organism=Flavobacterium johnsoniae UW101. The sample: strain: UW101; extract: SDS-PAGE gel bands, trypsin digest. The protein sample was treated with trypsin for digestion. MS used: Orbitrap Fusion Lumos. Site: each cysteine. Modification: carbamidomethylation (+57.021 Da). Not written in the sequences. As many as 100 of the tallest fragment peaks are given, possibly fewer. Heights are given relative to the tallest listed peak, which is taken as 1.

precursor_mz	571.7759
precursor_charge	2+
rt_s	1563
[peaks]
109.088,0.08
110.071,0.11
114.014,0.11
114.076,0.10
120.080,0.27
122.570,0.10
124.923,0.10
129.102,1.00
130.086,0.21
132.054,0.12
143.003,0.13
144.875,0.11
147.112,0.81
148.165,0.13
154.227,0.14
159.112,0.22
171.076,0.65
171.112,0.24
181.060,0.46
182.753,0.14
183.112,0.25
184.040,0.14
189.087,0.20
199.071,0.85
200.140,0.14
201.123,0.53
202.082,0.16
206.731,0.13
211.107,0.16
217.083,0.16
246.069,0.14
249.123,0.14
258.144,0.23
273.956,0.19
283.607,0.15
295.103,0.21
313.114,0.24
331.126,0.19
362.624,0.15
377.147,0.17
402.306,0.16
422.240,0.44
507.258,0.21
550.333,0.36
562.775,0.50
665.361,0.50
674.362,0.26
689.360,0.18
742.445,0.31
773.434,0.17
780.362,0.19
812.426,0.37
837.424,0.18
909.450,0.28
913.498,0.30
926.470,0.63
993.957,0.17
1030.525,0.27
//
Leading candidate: [Acetyl]-SSNFDKFQK [0.99]
Elemental formula: C51H75N13O17
Calculated monoisotopic mass: 1141.5404 Da
Error: -2.7 ppm
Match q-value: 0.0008
Protein match: Cell division protein FtsX (ftsX, A5FMG4)
Protein positions: 2-10
Species: Flavobacterium johnsoniae
Order not shown by the fragments: F7-Q8
Ion assignments:
120.08 → imm F
129.10 → y(1)-H2O
130.09 → y(1)-NH3
147.11 → y(1)
189.09 → a(2)
199.07 → b(2)-H2O
202.08 → int. SN
217.08 → b(2)
258.14 → y(2)-NH3
313.11 → b(3)-H2O
331.13 → b(3)
377.15 → int. NFD
422.24 → y(3)
507.26 → y(8)++
550.33 → y(4)
562.78 → parent-H2O++
665.36 → y(5)
812.43 → y(6)
909.45 → y(7)-NH3
926.47 → y(7)